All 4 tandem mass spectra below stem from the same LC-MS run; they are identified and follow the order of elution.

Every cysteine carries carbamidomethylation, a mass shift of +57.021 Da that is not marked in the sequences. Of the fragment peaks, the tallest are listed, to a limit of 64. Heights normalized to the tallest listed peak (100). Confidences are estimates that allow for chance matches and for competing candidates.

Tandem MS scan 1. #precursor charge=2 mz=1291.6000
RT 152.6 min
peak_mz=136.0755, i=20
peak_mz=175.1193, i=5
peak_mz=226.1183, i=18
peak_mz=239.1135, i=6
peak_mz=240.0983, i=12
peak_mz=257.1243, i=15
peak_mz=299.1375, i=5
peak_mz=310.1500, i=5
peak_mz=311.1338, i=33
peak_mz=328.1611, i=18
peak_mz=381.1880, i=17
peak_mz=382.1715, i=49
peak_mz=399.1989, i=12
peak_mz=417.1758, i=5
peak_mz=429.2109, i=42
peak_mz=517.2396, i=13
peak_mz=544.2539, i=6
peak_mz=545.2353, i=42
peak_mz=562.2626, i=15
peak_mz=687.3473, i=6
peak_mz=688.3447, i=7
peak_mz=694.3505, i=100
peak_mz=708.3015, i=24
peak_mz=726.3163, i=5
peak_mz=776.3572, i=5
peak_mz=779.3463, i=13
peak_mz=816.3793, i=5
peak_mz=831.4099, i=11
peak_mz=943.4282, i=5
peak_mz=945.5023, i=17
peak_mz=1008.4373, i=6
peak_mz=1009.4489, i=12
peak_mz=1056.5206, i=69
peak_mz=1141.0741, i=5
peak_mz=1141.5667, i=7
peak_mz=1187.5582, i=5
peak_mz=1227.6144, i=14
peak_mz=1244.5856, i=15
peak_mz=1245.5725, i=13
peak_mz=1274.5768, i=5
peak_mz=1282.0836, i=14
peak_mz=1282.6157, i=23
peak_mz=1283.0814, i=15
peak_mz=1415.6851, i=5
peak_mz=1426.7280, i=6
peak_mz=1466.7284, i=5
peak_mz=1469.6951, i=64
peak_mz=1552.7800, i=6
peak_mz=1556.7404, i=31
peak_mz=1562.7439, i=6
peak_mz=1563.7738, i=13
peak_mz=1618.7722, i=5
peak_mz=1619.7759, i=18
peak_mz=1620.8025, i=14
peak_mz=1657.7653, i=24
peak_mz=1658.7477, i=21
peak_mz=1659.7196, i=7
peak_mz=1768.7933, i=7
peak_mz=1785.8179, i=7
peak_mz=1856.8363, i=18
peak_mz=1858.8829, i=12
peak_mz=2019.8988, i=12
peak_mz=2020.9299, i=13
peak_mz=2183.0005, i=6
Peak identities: 429.2109 y4, 694.3505 y7, 831.4099 y8, 1056.5206 y10, 1187.5582 y11, 1244.5856 y12, 1469.6951 y14, 1556.7404 y15, 1657.7653 y16, 1785.8179 y17, 2183.0005 y20, 257.1243 b2, 328.1611 b3, 399.1989 b4, 562.2626 b5, 1768.7933 y17-17, 239.1135 b2-18, 240.0983 b2-17, 310.1500 b3-18, 311.1338 b3-17, 381.1880 b4-18, 382.1715 b4-17, 544.2539 b5-18, 545.2353 b5-17, 708.3015 b6-17, 779.3463 b7-17, 1008.4373 b9-17, 1282.0836 precursor-18^2+, 226.1183 internal PQ, 136.0755 imm(Y), 1009.4489 b9-17 13C
Plausible peptides:
1) QQAAYYAQTSPQGMPQHPPAPQGQ as its M+1 isotope	90%

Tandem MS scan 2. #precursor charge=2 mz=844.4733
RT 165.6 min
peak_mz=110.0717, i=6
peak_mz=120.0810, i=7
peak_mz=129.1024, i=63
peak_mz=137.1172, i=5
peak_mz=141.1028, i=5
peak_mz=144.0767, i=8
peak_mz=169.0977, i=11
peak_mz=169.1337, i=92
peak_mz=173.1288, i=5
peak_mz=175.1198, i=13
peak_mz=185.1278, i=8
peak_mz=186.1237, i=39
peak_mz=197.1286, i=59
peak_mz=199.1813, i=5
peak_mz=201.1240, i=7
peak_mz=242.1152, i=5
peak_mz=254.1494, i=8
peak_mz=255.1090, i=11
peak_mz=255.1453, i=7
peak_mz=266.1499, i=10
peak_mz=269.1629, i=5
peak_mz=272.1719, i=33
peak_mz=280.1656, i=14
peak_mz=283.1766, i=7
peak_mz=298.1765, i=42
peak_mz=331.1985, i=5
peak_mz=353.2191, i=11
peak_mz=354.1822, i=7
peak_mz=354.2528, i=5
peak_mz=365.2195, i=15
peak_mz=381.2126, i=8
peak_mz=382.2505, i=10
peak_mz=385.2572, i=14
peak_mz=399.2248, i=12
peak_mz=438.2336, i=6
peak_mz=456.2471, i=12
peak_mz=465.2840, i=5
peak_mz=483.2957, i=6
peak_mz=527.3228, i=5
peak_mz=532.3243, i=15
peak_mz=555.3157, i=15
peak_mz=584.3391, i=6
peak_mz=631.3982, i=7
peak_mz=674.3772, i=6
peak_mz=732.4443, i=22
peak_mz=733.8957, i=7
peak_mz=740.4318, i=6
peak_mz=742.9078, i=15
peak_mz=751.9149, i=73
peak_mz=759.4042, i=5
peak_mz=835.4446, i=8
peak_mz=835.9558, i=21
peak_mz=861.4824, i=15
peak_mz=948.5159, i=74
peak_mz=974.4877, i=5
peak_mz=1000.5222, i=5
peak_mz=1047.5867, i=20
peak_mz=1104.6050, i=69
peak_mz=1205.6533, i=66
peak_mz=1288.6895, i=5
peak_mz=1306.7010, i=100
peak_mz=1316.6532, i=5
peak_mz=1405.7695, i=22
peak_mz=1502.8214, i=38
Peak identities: 175.1198 y1, 272.1719 y2, 385.2572 y3, 532.3243 y4, 631.3982 y5, 732.4443 y6, 861.4824 y7, 948.5159 y8, 1047.5867 y9, 1104.6050 y10, 1205.6533 y11, 1306.7010 y12, 1405.7695 y13, 1502.8214 y14, 751.9149 y14^2+, 186.1237 b2, 283.1766 b3, 483.2957 b5, 584.3391 b6, 740.4318 b8, 255.1453 y2-17, 1288.6895 y12-18, 742.9078 y14-18^2+, 169.0977 b2-17, 266.1499 b3-17, 365.2195 b4-17, 465.2840 b5-18, 835.9558 precursor-17^2+, 169.1337 internal PV-28, 173.1288 internal VT-28, 197.1286 internal PV, 201.1240 internal VT, 280.1656 internal PVT-18, 298.1765 internal PVT, 399.2248 internal PVTT, 456.2471 internal PVTTG, 555.3157 internal PVTTGV, 120.0810 imm(F)
Plausible peptides:
1) GKPVTTGVSETVFLPR	99%

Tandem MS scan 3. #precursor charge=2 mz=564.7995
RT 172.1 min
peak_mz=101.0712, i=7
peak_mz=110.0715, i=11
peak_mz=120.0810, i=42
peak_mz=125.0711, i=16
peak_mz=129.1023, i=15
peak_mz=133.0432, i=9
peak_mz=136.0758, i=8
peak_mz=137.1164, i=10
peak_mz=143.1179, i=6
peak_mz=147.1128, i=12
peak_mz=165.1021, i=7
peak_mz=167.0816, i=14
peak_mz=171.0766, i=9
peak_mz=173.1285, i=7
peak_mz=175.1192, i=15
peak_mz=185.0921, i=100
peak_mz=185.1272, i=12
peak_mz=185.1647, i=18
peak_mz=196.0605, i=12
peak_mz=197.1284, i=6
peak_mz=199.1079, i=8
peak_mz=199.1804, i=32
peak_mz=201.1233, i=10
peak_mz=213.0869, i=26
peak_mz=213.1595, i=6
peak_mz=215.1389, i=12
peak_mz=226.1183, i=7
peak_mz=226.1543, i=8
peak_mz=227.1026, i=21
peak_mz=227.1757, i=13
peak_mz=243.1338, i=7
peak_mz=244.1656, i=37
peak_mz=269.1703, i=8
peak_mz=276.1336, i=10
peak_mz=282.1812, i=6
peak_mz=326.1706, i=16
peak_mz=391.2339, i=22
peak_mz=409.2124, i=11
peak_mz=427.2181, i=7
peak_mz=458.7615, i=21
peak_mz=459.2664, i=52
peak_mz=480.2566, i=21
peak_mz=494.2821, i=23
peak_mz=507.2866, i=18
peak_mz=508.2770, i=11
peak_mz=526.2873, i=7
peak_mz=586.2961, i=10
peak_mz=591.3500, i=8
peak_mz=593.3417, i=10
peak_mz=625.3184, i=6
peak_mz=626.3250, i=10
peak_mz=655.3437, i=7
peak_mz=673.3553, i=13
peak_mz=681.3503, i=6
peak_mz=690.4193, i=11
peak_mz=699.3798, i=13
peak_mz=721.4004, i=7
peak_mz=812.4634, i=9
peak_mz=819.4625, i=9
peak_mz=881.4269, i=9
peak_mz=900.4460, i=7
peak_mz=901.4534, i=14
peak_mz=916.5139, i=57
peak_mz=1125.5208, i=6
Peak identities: 147.1128 y1, 244.1656 y2, 391.2339 y3, 591.3500 y5, 690.4193 y6, 819.4625 y7, 916.5139 y8, 458.7615 y8^2+, 507.2866 y9^2+, 213.0869 b2, 129.1023 y1-18, 226.1543 y2-18, 185.0921 a2, 326.1706 internal PEV, 427.2181 internal PEVT, 526.2873 internal PEVTV, 673.3553 internal PEVTVF, 120.0810 imm(F)
Plausible peptides:
1) DPPEVTVFPK	99%

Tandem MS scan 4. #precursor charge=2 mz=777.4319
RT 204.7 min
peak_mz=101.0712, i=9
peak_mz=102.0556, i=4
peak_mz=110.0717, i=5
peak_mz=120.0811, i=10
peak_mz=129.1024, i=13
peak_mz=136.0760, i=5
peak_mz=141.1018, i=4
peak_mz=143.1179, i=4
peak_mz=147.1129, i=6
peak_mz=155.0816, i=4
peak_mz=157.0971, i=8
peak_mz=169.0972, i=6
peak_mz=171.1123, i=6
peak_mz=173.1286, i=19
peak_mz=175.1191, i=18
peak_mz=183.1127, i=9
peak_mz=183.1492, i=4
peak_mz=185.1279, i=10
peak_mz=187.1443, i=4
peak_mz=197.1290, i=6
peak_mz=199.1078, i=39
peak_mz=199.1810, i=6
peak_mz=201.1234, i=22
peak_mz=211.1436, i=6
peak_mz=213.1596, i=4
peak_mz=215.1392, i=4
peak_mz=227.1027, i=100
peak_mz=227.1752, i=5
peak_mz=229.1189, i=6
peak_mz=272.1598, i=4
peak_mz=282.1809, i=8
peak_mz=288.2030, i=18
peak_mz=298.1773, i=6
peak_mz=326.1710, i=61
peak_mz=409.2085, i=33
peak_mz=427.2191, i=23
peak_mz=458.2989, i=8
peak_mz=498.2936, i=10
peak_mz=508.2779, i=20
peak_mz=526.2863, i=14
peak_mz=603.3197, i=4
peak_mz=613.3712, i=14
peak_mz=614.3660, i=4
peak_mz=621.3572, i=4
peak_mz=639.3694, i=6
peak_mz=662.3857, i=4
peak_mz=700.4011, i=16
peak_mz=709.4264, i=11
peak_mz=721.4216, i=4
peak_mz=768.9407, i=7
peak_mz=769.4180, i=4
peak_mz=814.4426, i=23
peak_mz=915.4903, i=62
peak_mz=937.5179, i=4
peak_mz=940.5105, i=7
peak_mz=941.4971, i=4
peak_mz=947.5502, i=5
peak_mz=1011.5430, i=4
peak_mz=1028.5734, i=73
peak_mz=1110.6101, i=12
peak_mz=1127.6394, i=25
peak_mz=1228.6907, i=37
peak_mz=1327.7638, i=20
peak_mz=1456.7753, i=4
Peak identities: 175.1191 y1, 288.2030 y2, 613.3712 y5, 700.4011 y6, 814.4426 y7, 915.4903 y8, 1028.5734 y9, 1127.6394 y10, 1228.6907 y11, 1327.7638 y12, 227.1027 b2, 326.1710 b3, 427.2191 b4, 526.2863 b5, 639.3694 b6, 941.4971 b9, 1011.5430 y9-17, 1110.6101 y10-17, 409.2085 b4-18, 508.2779 b5-18, 621.3572 b6-18, 199.1078 a2, 298.1773 a3, 498.2936 a5, 173.1286 internal VT-28, 183.1127 internal VT-18, 187.1443 internal LT-28, 197.1290 internal PV, 201.1234 internal VT, 213.1596 internal VL, 215.1392 internal LT, 229.1189 internal EV, 102.0556 imm(E)
Plausible peptides:
1) PEVTVLTNSPVELR	99%

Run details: The biological source of the sample is Homo sapiens. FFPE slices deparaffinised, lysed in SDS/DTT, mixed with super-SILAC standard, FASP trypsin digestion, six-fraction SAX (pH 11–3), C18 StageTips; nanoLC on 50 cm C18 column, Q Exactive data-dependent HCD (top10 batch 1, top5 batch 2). Precursor fragmentation: HCD.